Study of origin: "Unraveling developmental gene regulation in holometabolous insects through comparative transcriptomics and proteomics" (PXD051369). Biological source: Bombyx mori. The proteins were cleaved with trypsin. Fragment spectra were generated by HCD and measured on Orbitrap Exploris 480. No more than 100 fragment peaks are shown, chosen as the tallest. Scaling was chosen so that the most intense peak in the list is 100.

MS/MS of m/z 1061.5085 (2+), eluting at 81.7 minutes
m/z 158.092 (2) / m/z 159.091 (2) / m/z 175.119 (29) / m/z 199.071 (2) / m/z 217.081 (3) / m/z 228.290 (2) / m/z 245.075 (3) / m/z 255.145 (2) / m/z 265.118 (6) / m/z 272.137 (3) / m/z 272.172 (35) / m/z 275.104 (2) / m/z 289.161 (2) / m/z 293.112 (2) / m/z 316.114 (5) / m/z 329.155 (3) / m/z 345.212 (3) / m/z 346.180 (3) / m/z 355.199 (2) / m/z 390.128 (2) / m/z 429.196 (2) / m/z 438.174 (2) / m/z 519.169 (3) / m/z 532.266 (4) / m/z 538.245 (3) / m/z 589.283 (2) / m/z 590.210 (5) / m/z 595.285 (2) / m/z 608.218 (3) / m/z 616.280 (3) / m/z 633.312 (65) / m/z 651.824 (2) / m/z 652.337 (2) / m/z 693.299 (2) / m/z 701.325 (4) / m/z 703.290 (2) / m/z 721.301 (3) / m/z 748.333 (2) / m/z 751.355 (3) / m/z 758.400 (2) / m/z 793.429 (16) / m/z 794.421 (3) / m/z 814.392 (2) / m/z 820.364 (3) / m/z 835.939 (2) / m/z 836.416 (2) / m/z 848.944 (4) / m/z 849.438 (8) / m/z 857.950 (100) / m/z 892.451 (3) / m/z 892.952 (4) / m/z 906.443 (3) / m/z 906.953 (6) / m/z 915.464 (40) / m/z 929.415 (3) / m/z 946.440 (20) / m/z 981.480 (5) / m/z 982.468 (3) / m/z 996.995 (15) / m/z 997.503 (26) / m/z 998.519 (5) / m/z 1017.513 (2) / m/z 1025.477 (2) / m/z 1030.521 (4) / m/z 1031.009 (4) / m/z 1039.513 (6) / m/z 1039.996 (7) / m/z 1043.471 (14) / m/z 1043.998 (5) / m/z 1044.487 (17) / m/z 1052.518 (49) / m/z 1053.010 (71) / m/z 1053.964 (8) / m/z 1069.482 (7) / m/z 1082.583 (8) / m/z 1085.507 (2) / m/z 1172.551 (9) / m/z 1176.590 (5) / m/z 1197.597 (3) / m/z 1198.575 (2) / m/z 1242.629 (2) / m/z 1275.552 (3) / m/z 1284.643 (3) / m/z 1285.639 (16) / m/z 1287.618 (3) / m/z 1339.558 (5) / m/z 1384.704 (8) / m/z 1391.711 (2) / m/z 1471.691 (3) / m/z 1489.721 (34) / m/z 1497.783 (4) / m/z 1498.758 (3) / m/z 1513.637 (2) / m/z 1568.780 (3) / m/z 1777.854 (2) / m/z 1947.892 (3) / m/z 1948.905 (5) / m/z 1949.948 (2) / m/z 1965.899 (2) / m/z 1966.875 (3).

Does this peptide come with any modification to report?
Yes. Modification list: deamidation on N3.

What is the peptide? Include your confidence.
EYN(+0.98)EALVLSRPTDTWGNR
Estimated confidence: 90%
Could also be: nothing close

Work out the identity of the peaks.
| m/z | ion |
|---|---|
| 158.09 | y1-NH3 |
| 159.09 | imm(W) |
| 175.12 | y1 |
| 199.07 | internal TD-H2O |
| 217.08 | internal TD |
| 245.08 | internal N(+0.98)E |
| 265.12 | a2 |
| 272.14 | y2-NH3 |
| 275.10 | b2-H2O |
| 289.16 | y2 |
| 293.11 | b2 |
| 316.11 | internal N(+0.98)EA |
| 329.16 | y3-NH3 |
| 346.18 | y3 |
| 390.13 | b3-H2O |
| 429.20 | internal N(+0.98)EAL |
| 519.17 | b4-H2O |
| 532.27 | y4 |
| 590.21 | b5-H2O |
| 595.29 | y10 2+ |
| 608.22 | b5 |
| 616.28 | y5-NH3 |
| 633.31 | y5 |
| 651.82 | y11 2+ |
| 703.29 | b6-H2O |
| 721.30 | b6 |
| 748.33 | y6 |
| 793.43 | y14 2+ |
| 820.36 | b7 |
| 848.94 | y15-H2O 2+ |
| 849.44 | y15-NH3 2+ |
| 857.95 | y15 2+ |
| 906.44 | y16-H2O 2+ |
| 906.95 | y16-NH3 2+ |
| 915.46 | y16 2+ |
| 929.42 | y8-NH3 |
| 946.44 | y8 |
| 997.00 | y17 2+ |
| 997.50 | y17 2+ M+1 |
| 1052.52 | precursor-H2O 2+ |
| 1053.01 | precursor-NH3 2+ |
| 1085.51 | y9-NH3 |
| 1172.55 | y10-NH3 |
| 1176.59 | b10 |
| 1284.64 | y11-H2O |
| 1285.64 | y11-NH3 |
| 1384.70 | y12-NH3 |
| 1471.69 | b13-H2O |
| 1489.72 | b13 |
| 1497.78 | y13-NH3 |
| 1947.89 | b17 |
| 1948.91 | b17 M+1 |

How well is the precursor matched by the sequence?
The m/z calculates to 1061.5136, so the error is -4.8 ppm.

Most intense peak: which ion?
m/z 857.950 represents y15 2+, namely the last 15 residues (EALVLSRPTDTWGNR), charge 2+.

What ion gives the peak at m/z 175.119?
m/z 175.119: y1, the last residue (R), charge 1+.

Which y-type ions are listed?
y1, y2, y3, y4, y5, y6, y8, y10, y11, y14, y15, y16 and y17.